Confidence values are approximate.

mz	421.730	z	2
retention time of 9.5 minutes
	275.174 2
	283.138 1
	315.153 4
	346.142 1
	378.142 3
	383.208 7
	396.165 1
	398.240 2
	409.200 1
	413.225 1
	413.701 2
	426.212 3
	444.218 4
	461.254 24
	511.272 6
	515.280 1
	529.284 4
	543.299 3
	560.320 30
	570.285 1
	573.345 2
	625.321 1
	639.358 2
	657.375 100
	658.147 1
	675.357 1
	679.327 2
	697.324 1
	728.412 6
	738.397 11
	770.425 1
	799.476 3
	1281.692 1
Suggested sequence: NAPVWQK
Chance of being right: 99%
Not ruled out: none found
Mods: none | Formula: C39H59N11O10 | Calculated mass: 841.4446 Da | Explained intensity: 79% | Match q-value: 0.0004 | Protein: ADP/ATP translocase (AM587_10010352, W2IDF1) | Neutral mass: 841.445 Da
Ions assigned:
275.174 → y2
283.138 → b3
383.208 → int PVW
444.218 → y3-NH3
461.254 → y3
511.272 → int PVWQ
543.299 → y4-NH3
560.320 → y4
657.375 → y5
679.327 → b6-NH3
728.412 → y6

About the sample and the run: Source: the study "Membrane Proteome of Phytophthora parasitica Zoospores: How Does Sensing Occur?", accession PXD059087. The sample was taken from Phytophthora nicotianae. Proteins were cut into peptides with trypsin. Instrument = timsTOF Pro.